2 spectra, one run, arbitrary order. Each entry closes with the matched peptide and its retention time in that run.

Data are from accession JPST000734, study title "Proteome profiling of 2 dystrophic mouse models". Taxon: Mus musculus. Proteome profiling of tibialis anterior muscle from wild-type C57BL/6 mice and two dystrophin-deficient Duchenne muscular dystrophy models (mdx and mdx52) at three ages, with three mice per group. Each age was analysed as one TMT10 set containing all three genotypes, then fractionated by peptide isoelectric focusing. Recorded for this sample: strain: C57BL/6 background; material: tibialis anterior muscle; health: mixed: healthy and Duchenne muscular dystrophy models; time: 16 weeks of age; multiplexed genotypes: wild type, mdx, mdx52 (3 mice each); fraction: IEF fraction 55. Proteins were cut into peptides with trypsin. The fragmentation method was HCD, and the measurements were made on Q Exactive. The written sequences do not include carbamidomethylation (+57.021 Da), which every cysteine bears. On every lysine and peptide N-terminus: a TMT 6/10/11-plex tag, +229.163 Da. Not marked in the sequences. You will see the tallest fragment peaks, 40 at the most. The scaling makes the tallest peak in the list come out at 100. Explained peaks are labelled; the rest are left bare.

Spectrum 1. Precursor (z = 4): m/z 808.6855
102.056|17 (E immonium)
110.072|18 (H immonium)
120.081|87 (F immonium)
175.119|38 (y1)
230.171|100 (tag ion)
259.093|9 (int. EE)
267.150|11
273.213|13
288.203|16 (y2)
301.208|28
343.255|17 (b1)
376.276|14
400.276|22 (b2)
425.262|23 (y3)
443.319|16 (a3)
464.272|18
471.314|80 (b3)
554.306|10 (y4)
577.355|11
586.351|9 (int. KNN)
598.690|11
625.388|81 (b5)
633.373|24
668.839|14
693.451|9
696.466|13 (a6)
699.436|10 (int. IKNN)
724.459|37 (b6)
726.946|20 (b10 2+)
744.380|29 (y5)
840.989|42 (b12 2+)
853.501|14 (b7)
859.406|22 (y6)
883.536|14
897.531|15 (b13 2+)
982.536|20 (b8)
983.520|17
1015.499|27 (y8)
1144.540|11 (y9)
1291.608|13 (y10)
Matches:
#1 IGAPGVEEIKNNLFFEGVDW[+3.9949]EHIR (0.90)
Recorded at 56.8 min

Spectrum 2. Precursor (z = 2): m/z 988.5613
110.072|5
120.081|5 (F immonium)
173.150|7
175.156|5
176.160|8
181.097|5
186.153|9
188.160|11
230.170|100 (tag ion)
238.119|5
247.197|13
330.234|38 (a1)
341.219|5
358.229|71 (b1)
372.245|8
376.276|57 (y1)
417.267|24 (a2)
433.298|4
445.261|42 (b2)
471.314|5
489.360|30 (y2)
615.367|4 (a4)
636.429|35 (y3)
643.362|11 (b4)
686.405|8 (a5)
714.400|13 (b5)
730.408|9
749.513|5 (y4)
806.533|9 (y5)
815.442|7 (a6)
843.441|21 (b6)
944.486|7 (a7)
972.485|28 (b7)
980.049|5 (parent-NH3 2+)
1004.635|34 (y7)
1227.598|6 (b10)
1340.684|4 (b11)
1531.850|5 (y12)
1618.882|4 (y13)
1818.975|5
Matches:
#1 QSPTAEEPTGIFLK (0.99)
Recorded at 49.7 min